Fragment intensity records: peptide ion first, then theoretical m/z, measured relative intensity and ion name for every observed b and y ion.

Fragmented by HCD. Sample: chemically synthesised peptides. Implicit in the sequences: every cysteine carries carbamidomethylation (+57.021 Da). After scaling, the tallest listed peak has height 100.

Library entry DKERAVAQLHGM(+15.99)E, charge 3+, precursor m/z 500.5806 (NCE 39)
{148.060, 100} y1|{244.129, 20} b2|
{265.140, 40} b4²⁺|{295.096, 34} y2|
{300.659, 35} b5²⁺|{350.193, 30} b6²⁺|
{352.117, 21} y3|{373.172, 8} b3|
{385.711, 20} b7²⁺|{449.741, 48} b8²⁺|
{489.176, 49} y4|{506.283, 39} b9²⁺|
{529.273, 25} b4|{564.285, 11} y10²⁺|
{574.812, 18} b10²⁺|{600.310, 41} b5|
{602.260, 19} y5|{603.323, 31} b11²⁺|
{628.806, 21} y11²⁺|{676.841, 4} b12²⁺|
{699.378, 28} b6|{730.319, 5} y6|
{770.416, 31} b7|{801.356, 17} y7|
{898.474, 44} b8|{1011.558, 33} b9

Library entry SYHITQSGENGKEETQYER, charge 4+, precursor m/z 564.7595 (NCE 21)
{304.162, 8} y2|{348.669, 12} y5²⁺|
{365.680, 19} b6²⁺|{388.162, 8} b3|
{409.196, 19} b7²⁺|{418.530, 8} y10³⁺|
{437.706, 15} b8²⁺|{467.225, 46} y3|
{480.551, 8} y12³⁺|{501.246, 8} b4|
{502.228, 19} b9²⁺|{509.562, 19} y13³⁺|
{552.248, 12} y14³⁺|{554.585, 8} b15³⁺|
{559.249, 19} b10²⁺|{570.270, 35} y9²⁺|
{585.931, 4} y15³⁺|{595.283, 15} y4|
{597.271, 4} b16³⁺|{602.293, 12} b5|
{627.291, 100} y10²⁺|{691.813, 38} y11²⁺|
{696.331, 4} y5|{720.323, 62} y12²⁺|
{730.352, 19} b6|{763.840, 65} y13²⁺|
{780.850, 15} b14²⁺|{817.384, 12} b7|
{831.374, 12} b15²⁺|{874.405, 8} b8|
{895.403, 4} b16²⁺|{1003.448, 8} b9

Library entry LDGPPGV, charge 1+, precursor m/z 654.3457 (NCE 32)
{229.118, 5} b2|{272.160, 34} y3|
{286.140, 19} b3|{369.213, 100} y4|
{383.193, 16} b4|{426.235, 36} y5|
{480.245, 5} b5|{537.267, 4} b6|
{541.262, 3} y6